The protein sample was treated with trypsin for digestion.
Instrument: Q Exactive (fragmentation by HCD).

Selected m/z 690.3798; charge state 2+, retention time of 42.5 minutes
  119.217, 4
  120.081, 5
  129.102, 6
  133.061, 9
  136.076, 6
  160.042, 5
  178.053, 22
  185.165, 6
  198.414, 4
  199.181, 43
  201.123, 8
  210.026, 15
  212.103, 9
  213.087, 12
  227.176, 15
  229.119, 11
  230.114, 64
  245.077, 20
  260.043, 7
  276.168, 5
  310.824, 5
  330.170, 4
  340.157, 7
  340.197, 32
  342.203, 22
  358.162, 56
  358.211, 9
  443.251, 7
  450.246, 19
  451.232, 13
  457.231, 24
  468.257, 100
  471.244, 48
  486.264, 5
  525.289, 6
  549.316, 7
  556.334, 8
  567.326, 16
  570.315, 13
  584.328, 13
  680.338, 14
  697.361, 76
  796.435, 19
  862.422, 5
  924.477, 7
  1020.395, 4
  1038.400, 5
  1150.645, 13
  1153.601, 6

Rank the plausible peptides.
LIDELVPNKQPN
Certainty: 99%

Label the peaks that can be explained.
133.061 is y1, 199.181 is a2, 201.123 is internal-ID-CO, 212.103 is y2-H2O, 213.087 is y2-NH3, 227.176 is b2, 229.119 is internal-ID, 230.114 is y2, 245.077 is internal-DE, 340.197 is internal-PNK, 342.203 is b3, 358.162 is internal-IDE, 443.251 is a4, 457.231 is internal-DELV, 468.257 is y4-H2O, 471.244 is b4, 486.264 is y4, 556.334 is a5, 584.328 is b5, 680.338 is y6-NH3, 697.361 is y6, 796.435 is y7, 1150.645 is b10

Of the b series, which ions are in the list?
b2, b3, b4, b5 and b10.

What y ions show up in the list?
y1, y2, y4, y6 and y7.